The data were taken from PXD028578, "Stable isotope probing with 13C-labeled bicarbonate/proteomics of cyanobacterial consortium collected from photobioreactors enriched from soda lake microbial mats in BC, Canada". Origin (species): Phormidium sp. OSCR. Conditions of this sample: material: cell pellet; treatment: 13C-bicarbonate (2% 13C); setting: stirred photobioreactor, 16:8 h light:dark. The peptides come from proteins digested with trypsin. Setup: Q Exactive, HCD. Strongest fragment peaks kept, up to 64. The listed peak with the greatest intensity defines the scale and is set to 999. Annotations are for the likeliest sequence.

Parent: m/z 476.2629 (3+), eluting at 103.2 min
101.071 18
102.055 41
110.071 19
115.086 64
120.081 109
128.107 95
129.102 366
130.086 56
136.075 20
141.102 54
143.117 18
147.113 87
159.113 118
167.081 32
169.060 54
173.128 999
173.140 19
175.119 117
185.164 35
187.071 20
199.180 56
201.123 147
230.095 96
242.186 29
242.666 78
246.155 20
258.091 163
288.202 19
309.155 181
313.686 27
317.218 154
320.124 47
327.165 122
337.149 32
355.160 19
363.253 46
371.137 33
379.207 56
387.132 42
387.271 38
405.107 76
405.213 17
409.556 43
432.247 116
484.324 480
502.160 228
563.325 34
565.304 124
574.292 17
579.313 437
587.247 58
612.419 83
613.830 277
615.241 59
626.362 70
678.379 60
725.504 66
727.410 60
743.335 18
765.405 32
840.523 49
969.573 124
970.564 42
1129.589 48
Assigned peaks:
- y1, 175.119
- y2, 288.202
- y3, 387.271
- y4, 484.324
- y4++, 242.666
- y5, 612.419
- y6, 725.504
- y6++, 363.253
- y7, 840.523
- y8, 969.573
- y9, 1129.589
- y9++, 565.304
- y10++, 613.830
- y10+++, 409.556
- b2, 201.123
- b5, 587.247
- a2, 173.128
- int(PC[+57.0215]-CO), 230.095
- int(LK), 242.186
- int(PC[+57.0215]), 258.091
- int(PC[+57.0215]E), 387.132
- int(C[+57.0215]ED), 405.107
- int(PC[+57.0215]ED), 502.160
- int(PC[+57.0215]EDL), 615.241
- int(PC[+57.0215]EDLK), 743.335
- Imm-E, 102.055
Assignment: SIPC[+57.0215]EDLKPVLR
Probability: 0.99
PTMs: carbamidomethylation on C4 | Elemental formula: C62H107N17O19S | Calculated monoisotopic mass: 1425.7650 Da | Precursor mass error: +1.3 ppm | Share of listed intensity explained: 56% | Backbone bonds with an ion: 10 of 11 | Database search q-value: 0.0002 | From protein: Assimilatory nitrite reductase (Ferredoxin) (Osc7112_5690, K9VP79) | Measured neutral mass: 1425.767 Da